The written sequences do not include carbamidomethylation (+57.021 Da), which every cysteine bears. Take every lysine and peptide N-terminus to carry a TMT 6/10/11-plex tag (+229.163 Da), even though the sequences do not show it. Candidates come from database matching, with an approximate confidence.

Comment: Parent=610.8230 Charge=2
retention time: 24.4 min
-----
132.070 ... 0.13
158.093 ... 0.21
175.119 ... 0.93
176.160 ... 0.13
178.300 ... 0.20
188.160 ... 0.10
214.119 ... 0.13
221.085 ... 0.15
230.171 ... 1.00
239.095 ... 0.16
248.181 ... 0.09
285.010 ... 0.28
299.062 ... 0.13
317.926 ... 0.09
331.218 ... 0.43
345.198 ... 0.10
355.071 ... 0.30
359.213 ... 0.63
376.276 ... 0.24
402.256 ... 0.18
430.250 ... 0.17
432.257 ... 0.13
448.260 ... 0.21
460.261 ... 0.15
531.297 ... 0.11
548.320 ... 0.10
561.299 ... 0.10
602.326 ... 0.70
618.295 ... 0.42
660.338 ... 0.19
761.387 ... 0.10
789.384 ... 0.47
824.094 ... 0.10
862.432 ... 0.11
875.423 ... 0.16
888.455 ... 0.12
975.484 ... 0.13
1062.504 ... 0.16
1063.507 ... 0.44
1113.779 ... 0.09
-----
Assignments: 158.09 is y1-NH3; 175.12 is y1; 230.17 is whole tag; 331.22 is a1; 359.21 is b1; 432.26 is y4; 460.26 is b2; 531.30 is b3; 561.30 is y5; 660.34 is b4; 761.39 is y7; 789.38 is b5; 862.43 is y8; 888.46 is b6; 975.48 is b7
Sequence: ETAEEVSAR
Posterior probability: 0.99
Mods: only the fixed ones
Formula: C47[13C]4H86N13[15N]O20
Error: +5.5 ppm
Share of listed intensity explained: 49%
Bonds covered: 8 of 8
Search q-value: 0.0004
Organism: Mus musculus
Observed mass: 1219.631 Da

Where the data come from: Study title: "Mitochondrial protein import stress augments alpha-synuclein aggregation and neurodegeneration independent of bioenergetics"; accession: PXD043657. The sample was taken from Mus musculus. The sample: material: spinal cord, Triton X-100 insoluble fraction; extract: 0.5% Triton X-100 insoluble fraction. Protease used: trypsin. Spectra from Orbitrap Fusion Lumos.